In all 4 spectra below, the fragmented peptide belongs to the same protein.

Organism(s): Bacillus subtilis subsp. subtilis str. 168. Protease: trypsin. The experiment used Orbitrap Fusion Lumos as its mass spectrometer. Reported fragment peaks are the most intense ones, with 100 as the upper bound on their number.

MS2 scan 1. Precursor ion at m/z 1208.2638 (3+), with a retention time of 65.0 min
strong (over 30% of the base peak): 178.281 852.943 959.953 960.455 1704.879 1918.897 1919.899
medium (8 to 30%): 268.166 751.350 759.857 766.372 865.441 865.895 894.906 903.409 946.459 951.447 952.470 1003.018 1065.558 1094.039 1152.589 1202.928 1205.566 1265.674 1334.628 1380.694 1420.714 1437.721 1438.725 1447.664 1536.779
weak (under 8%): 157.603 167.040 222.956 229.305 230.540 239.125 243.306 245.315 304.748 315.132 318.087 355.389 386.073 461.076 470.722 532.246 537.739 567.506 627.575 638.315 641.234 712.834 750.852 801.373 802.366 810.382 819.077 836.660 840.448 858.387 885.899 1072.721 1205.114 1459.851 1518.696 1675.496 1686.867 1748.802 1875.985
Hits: {"HPLFDTM(ox)FSLQNATEGIPAVGDLSLSVQETNFK": "98%"}
Assigned peaks: 638.32 -> y5; 766.37 -> y6; 865.44 -> y7; 952.47 -> y8; 1065.56 -> y9; 1152.59 -> y10; 1265.67 -> y11; 1380.69 -> y12; 1437.72 -> y13; 1536.78 -> y14; 1704.88 -> y16; 852.94 -> y16²⁺; 858.39 -> b7; 1205.57 -> b10; 1447.66 -> b12; 1518.70 -> b13; 759.86 -> b13²⁺; 810.38 -> b14²⁺; 1748.80 -> b15; 903.41 -> b16²⁺; 1918.90 -> b17; 959.95 -> b17²⁺; 1686.87 -> y16-H2O; 537.74 -> b9-H2O²⁺; 750.85 -> b13-H2O²⁺; 801.37 -> b14-H2O²⁺; 865.90 -> b15-H2O²⁺; 894.91 -> b16-NH3²⁺; 951.45 -> b17-NH3²⁺; 268.17 -> int. GIP; 751.35 -> b13-H2O²⁺+i; 960.46 -> b17²⁺+i; 1438.73 -> y13+i; 1919.90 -> b17+i

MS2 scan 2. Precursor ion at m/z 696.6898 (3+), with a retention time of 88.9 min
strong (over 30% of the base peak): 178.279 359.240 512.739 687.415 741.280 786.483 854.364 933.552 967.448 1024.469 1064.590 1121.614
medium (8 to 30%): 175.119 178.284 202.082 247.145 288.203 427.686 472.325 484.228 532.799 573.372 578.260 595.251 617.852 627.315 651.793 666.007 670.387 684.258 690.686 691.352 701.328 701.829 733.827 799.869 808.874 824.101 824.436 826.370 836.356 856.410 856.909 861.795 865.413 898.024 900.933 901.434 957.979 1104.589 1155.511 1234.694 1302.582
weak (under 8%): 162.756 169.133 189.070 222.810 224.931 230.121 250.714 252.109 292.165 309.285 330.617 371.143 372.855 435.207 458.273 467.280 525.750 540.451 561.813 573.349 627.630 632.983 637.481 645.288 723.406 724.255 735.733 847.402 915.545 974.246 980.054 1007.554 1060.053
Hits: {"NHSDTEGIIGMFVNTLAIR": "99%"}
Assigned peaks: 175.12 -> y1; 288.20 -> y2; 359.24 -> y3; 472.33 -> y4; 573.37 -> y5; 687.42 -> y6; 786.48 -> y7; 933.55 -> y8; 467.28 -> y8²⁺; 1064.59 -> y9; 532.80 -> y9²⁺; 1121.61 -> y10; 1234.69 -> y11; 617.85 -> y11²⁺; 252.11 -> b2; 684.26 -> b6; 741.28 -> b7; 371.14 -> b7²⁺; 854.36 -> b8; 427.69 -> b8²⁺; 967.45 -> b9; 484.23 -> b9²⁺; 1024.47 -> b10; 512.74 -> b10²⁺; 1155.51 -> b11; 578.26 -> b11²⁺; 1302.58 -> b12; 651.79 -> b12²⁺; 701.33 -> b13²⁺; 808.87 -> b15²⁺; 865.41 -> b16²⁺; 900.93 -> b17²⁺; 670.39 -> y6-NH3; 915.55 -> y8-H2O; 458.27 -> y8-H2O²⁺; 1104.59 -> y10-NH3; 724.26 -> b7-NH3; 836.36 -> b8-H2O; 799.87 -> b15-H2O²⁺; 856.41 -> b16-H2O²⁺; 856.91 -> b16-NH3²⁺; 826.37 -> a8; 690.69 -> parent-H2O³⁺; 189.07 -> int. GM; 247.15 -> int. FV; 435.21 -> int. GMFV; 701.83 -> b13²⁺+i; 901.43 -> b17²⁺+i

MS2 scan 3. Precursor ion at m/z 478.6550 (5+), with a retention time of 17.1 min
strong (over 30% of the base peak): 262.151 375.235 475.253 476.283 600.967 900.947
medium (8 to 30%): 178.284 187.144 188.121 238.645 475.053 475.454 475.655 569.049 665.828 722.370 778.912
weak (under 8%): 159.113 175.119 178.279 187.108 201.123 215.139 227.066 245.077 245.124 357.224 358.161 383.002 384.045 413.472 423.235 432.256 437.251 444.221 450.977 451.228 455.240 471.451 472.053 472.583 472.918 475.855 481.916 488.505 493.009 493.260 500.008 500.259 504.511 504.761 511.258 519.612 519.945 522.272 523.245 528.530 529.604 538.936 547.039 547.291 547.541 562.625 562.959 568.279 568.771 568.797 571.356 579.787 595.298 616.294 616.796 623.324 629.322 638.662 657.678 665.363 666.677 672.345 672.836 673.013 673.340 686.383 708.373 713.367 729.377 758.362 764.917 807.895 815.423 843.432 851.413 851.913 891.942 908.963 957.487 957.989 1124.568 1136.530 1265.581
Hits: {"VSVHLEGHGREEIIEDLTISR": "99%"}
Assigned peaks: 175.12 -> y1; 262.15 -> y2; 375.24 -> y3; 188.12 -> y3²⁺; 476.28 -> y4; 238.65 -> y4²⁺; 187.11 -> b2; 423.24 -> b4; 665.36 -> b6; 665.83 -> b12²⁺; 444.22 -> b12³⁺; 481.92 -> b13³⁺; 778.91 -> b14²⁺; 519.61 -> b14³⁺; 843.43 -> b15²⁺; 562.63 -> b15³⁺; 900.95 -> b16²⁺; 600.97 -> b16³⁺; 957.49 -> b17²⁺; 638.66 -> b17³⁺; 672.35 -> b18³⁺; 245.12 -> y2-NH3; 357.22 -> y3-H2O; 571.36 -> y5-H2O; 686.38 -> y6-H2O; 815.42 -> y7-H2O; 713.37 -> b13-H2O²⁺; 891.94 -> b16-H2O²⁺; 159.11 -> a2; 475.05 -> parent-H2O⁵⁺; 475.25 -> parent-NH3⁵⁺; 187.14 -> int. LT-CO; 201.12 -> int. IS; 215.14 -> int. LT; 227.07 -> int. ED-H2O; 245.08 -> int. ED; 358.16 -> int. IED; 437.25 -> int. SVHL; 475.45 -> parent-NH3⁵⁺+i; 475.66 -> parent-NH3⁵⁺+2i; 475.86 -> parent-NH3⁵⁺+3i; 519.95 -> b14³⁺+i; 562.96 -> b15³⁺+i; 957.99 -> b17²⁺+i

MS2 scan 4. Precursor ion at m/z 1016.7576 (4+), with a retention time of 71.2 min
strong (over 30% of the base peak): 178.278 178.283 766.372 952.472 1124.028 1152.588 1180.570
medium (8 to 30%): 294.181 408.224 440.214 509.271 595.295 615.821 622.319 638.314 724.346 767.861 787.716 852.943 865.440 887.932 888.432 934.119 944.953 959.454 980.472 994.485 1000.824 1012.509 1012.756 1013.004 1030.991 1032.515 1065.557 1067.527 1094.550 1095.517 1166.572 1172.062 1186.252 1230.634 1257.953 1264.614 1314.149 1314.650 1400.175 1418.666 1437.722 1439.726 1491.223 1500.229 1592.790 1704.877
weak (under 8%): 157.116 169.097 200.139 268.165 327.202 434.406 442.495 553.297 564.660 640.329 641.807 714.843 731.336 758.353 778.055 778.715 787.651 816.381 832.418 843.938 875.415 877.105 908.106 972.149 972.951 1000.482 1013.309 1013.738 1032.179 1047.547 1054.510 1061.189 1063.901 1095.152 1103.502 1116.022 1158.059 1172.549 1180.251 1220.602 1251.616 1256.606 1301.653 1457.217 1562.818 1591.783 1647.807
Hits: {"DVSRHPLFDTMFSLQNATEGIPAVGDLSLSVQETNFK": "99%"}
Assigned peaks: 294.18 -> y2; 408.22 -> y3; 509.27 -> y4; 638.31 -> y5; 766.37 -> y6; 865.44 -> y7; 952.47 -> y8; 1065.56 -> y9; 1152.59 -> y10; 1437.72 -> y13; 1704.88 -> y16; 852.94 -> y16²⁺; 595.30 -> b5; 1067.53 -> b9; 887.93 -> b15²⁺; 944.95 -> b16²⁺; 980.47 -> b17²⁺; 1030.99 -> b18²⁺; 1095.52 -> b19²⁺; 1124.03 -> b20²⁺; 1180.57 -> b21²⁺; 1264.61 -> b23²⁺; 1314.15 -> b24²⁺; 1400.18 -> b26²⁺; 1500.23 -> b28²⁺; 1000.48 -> b28³⁺; 1047.55 -> y9-H2O; 843.94 -> y16-H2O²⁺; 1439.73 -> y27-H2O²⁺; 714.84 -> b12-H2O²⁺; 758.35 -> b13-H2O²⁺; 1172.06 -> b21-NH3²⁺; 1491.22 -> b28-H2O²⁺; 1591.78 -> b30-NH3²⁺; 1012.51 -> parent-NH3⁴⁺; 169.10 -> int. PA; 268.17 -> int. GIP; 440.21 -> int. PAVGD; 553.30 -> int. PAVGDL; 888.43 -> b15²⁺+i; 1000.82 -> b28³⁺+i; 1012.76 -> parent-NH3⁴⁺+i; 1013.00 -> parent-NH3⁴⁺+2i; 1314.65 -> b24²⁺+i

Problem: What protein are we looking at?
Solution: Surfactin synthase subunit 1 (srfAA, P27206).